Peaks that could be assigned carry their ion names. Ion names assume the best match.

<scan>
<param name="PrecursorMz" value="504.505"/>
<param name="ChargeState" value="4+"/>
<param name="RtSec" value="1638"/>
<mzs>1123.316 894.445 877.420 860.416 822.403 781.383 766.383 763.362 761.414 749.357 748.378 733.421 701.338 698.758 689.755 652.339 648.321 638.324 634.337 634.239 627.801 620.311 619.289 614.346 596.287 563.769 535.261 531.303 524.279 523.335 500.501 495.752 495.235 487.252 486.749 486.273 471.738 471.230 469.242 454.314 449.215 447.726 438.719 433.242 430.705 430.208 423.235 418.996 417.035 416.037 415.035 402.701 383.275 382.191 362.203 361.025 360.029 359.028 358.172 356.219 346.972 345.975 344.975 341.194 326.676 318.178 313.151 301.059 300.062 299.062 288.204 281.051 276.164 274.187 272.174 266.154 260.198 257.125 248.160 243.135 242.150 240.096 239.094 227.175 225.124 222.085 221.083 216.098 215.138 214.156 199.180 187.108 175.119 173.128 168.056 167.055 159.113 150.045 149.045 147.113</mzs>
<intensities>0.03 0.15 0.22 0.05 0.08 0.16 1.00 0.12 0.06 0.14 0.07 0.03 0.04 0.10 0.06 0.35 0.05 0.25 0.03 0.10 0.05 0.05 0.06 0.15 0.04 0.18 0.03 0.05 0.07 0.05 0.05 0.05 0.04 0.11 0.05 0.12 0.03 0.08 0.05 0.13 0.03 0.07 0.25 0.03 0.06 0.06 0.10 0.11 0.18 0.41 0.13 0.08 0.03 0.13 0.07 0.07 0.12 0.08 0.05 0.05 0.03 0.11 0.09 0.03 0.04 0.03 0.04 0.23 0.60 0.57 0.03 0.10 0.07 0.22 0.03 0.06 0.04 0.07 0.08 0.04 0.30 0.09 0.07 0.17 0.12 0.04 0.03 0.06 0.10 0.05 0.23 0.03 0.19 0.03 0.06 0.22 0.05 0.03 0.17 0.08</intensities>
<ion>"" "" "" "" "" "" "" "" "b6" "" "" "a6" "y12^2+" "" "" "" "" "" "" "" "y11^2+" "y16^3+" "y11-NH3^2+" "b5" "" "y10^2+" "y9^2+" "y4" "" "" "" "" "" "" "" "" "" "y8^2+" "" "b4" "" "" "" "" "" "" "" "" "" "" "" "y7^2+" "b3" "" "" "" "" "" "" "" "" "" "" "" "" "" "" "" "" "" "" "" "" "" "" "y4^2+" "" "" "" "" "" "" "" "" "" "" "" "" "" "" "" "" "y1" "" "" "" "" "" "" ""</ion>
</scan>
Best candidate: RLIAC[Carbamidomethyl]FQGQHGTDAERR
Match confidence: probable
Runners-up: none
Molecular formula: C83H135N31O26S
Intensity explained: 11%
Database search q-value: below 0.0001
Protein match: Rho GTPase-activating protein 17 (Arhgap17, Q3UIA2)
Position in protein: 49-65
Organism: Mus musculus
Observed mass: 2013.991 Da
Order taken from the database: G11-D13, A14-R16
Likely also present: IQQNTFTR/2 at m/z 504.27, with b2 242.15, y2 276.16, y3 423.24, y4 524.28, y5 638.32, y6 766.38, y7 894.45

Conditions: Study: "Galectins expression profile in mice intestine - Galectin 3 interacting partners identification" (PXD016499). Organism(s): Mus musculus. Sample conditions: strain: C57BL/6; material: jejunum enterocytes. Digestion of the proteins employed trypsin. Fragmentation used: HCD.